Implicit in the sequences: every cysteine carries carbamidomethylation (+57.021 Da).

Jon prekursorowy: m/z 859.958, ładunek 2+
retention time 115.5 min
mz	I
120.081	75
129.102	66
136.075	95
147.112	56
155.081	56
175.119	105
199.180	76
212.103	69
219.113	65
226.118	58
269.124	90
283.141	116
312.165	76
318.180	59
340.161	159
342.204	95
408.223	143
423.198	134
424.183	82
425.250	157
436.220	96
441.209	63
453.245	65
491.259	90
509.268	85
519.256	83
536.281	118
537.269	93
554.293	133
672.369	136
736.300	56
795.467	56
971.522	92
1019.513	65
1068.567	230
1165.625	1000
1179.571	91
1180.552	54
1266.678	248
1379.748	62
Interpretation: GPNALTPPPTTPEWIK (confidence 0.99)
Formula: C80H123N19O23; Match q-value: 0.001; Stretches of unproven order: G1-P2, P9-T11, P12-I15
Fragment assignments: 129.102 = y1-H2O, 147.112 = y1, 155.081 = b2, 212.103 = internal PN, 269.124 = b3, 283.141 = internal PNA, 312.165 = a4, 340.161 = b4, 425.250 = a5, 436.220 = b5-NH3, 453.245 = b5, 536.281 = b6-H2O, 537.269 = b6-NH3, 554.293 = b6, 672.369 = y5, 971.522 = y8, 1068.567 = y9, 1165.625 = y10, 1266.678 = y11, 1379.748 = y12

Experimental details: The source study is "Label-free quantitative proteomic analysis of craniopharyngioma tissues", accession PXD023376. Sample origin: Homo sapiens. Sample details: material: tumor tissue; clinical group: papillary craniopharyngioma. Proteins were subjected to digestion with trypsin. The instrument was Q Exactive Plus, and the fragmentation method was HCD.